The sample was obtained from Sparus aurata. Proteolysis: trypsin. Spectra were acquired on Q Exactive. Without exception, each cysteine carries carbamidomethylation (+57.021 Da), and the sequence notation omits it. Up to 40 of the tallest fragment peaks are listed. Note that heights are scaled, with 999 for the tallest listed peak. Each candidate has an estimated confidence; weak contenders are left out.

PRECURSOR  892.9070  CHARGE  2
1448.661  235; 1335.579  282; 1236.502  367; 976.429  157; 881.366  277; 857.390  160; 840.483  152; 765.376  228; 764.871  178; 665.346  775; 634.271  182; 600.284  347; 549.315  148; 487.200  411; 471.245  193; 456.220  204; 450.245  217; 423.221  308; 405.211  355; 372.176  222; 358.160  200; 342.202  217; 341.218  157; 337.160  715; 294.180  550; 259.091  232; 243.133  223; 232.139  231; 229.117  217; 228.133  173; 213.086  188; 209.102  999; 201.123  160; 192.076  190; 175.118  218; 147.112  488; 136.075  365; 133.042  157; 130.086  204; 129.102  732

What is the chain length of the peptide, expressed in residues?
Residue count: 15.

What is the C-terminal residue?
K, lysine.

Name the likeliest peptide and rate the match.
{"AHQLVMEGYNWGHDK": 0.90}

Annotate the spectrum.
b2 at 209.102, y1-H2O at 129.102, b3 at 337.160, y1 at 147.112, y10 at 1236.502, Y immonium at 136.075, y11 at 1335.579, y12 at 1448.661, b4 at 450.245, y1-NH3 at 130.086, y4 at 456.220, y14++ at 857.390, int QLV at 341.218, y8 at 976.429, b5 at 549.315